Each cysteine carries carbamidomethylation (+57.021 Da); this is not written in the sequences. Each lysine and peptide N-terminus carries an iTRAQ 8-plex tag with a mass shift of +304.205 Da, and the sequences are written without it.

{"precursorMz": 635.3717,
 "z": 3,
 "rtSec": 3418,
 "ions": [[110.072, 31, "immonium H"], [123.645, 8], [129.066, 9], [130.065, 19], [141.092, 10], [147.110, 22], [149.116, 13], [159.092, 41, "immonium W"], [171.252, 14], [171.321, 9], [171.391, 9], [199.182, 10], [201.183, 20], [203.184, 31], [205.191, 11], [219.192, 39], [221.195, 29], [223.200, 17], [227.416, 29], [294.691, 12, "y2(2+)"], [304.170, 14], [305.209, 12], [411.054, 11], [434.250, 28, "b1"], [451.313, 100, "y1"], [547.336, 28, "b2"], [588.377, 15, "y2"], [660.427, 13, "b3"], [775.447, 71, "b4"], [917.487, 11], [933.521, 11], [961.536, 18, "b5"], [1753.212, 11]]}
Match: ELIDWLIEHK, 99%
Mods: only the fixed ones
Elemental formula: C75[13C]14H142N20[15N]2O23
Calculated mass: 1903.1029 Da
Precursor mass error: -5.0 ppm
Intensity explained: 49%
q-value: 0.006
Measured neutral mass: 1903.093 Da
Order taken from the database: L6-E8

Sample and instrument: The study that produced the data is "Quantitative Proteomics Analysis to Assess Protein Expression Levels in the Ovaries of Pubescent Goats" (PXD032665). Sample source (organism): Capra hircus. Sample details: strain: Anhui white goat; material: ovary; itraq mix: prepubertal and pubertal ovaries. The digestion used trypsin. MS/MS acquired on Q Exactive HF.